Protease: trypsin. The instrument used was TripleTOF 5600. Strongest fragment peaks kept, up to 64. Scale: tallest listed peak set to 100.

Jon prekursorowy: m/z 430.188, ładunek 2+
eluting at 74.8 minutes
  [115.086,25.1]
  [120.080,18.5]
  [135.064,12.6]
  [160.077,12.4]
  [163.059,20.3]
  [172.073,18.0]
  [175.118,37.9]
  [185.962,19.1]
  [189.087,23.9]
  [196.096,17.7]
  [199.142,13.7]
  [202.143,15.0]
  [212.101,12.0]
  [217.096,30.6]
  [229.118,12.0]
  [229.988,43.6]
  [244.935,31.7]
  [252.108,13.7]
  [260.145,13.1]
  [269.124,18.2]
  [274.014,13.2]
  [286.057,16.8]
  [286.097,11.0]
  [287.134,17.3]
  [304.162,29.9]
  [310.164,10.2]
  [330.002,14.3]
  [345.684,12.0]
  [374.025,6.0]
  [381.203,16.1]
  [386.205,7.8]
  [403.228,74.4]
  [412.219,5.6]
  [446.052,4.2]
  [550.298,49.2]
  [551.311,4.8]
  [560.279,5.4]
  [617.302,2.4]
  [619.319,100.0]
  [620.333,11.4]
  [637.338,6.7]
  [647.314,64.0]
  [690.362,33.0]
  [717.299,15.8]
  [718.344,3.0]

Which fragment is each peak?
a_2 at 115.086; Imm-F at 120.080; y_1 at 175.118; b_3-H3PO4 at 212.101; int. VE at 229.118; y_2-NH3 at 287.134; y_2 at 304.162; y_5-H3PO4++ at 310.164; y_6-H3PO4++ at 345.684; precursor-H3PO4++ at 381.203; y_3-NH3 at 386.205; y_3 at 403.228; y_4 at 550.298; y_5-H3PO4 at 619.319; y_6-H3PO4 at 690.362; y_5 at 717.299

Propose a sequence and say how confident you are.
AAS[+79.9663]FVER
Confidence: 0.99
Other candidates: none close

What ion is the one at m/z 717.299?
The peak at m/z 717.299 is assigned to y_5, which represents the last 5 residues (SFVER), charge 1+.

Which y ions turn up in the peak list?
y1, y2, y3, y4 and y5.

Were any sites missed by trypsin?
No, none.